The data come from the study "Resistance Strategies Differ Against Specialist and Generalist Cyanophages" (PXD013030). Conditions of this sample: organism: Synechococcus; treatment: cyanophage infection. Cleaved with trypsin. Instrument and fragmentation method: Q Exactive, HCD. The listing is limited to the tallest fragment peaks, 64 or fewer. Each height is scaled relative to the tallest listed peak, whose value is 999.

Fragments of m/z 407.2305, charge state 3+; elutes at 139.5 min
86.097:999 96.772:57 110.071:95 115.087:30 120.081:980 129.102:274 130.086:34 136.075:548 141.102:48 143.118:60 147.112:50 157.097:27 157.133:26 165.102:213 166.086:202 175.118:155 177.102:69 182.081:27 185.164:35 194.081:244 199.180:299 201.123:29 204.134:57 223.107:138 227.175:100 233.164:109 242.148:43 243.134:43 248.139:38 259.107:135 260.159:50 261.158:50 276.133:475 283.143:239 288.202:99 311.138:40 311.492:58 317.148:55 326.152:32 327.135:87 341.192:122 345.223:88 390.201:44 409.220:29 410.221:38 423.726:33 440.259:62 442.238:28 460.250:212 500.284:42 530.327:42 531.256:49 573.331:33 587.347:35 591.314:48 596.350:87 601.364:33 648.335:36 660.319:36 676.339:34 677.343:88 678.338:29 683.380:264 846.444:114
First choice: ILFYSGVVH(cam)K
ID confidence: moderate
Measured neutral mass: 1218.670 Da
Peak assignments:
86.097 immonium L/I
110.071 immonium H
120.081 immonium F
129.102 y1-H2O+
130.086 y1-NH3+
136.075 immonium Y
147.112 y1+
157.097 int(GV)
199.180 a2+
227.175 b2+
233.164 int(LF-CO)
261.158 int(LF)
283.143 int(FY-CO)
311.138 int(FY)
341.192 y2+
423.726 y7++
440.259 y3+
596.350 y5+
683.380 y6+
846.444 y7+